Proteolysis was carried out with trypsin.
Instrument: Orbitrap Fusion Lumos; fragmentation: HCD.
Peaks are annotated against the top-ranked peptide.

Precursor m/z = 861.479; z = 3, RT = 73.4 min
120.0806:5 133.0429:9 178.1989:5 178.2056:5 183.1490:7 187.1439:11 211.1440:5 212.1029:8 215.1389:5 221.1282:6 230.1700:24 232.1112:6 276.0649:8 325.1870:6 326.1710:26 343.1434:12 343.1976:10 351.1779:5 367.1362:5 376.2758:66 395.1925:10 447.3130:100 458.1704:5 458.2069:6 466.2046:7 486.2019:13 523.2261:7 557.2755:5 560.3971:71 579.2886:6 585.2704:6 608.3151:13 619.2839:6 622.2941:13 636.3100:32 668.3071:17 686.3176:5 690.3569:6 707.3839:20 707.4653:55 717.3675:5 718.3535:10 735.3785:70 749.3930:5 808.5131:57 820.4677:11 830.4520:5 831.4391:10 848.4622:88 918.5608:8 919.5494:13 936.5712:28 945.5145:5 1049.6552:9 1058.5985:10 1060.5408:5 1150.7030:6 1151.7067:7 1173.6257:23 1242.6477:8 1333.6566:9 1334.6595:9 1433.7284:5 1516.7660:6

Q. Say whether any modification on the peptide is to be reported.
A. Yes. Mods: carbamidomethylation on C12 and a TMT 6/10/11-plex tag on K21.

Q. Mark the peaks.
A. y(1) +K(tmt) = 376.2758 | y(2) +A = 447.3130 | y(3) +L = 560.3971 | y(4) +F = 707.4653 | y(5) +T = 808.5131 | y(6) +Q = 936.5712 | y(7) +L = 1049.6552 | y(8) +T = 1150.7030 | b(6) = 636.3100 | b(7) +V = 735.3785 | b(8) +L = 848.4622 | b(9) +P = 945.5145 | b(10) +L = 1058.5985 | b(11) +D = 1173.6257 | b(12) +C(cam) = 1333.6566 | y(6)-H2O = 918.5608 | y(6)-NH3 = 919.5494 | b(6)-NH3 = 619.2839 | b(7)-H2O = 717.3675 | b(7)-NH3 = 718.3535 | b(8)-H2O = 830.4520 | b(8)-NH3 = 831.4391 | a(6) = 608.3151 | a(7) = 707.3839 | a(8) = 820.4677 | internal LP-CO = 183.1490 | internal TL-CO = 187.1439 | internal LP = 211.1440 | internal TL = 215.1389 | internal DC(cam) = 276.0649 | internal TLQ-H2O = 325.1870 | internal PLD = 326.1710 | internal TLQ = 343.1976 | internal NHV = 351.1779 | internal DNH = 367.1362 | internal VDNH = 466.2046 | internal PLDC(cam) = 486.2019 | internal PLDC(cam)V = 585.2704 | internal PLDC(cam)VT = 686.3176 | Imm-F = 120.0806 | Imm-C(cam) = 133.0429 | intact tag = 230.1700 | y(8) isotope = 1151.7067 | b(12) isotope = 1334.6595

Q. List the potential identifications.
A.
1) IGVDNHVLPLDC(cam)VTLQTFLAK(tmt): 99%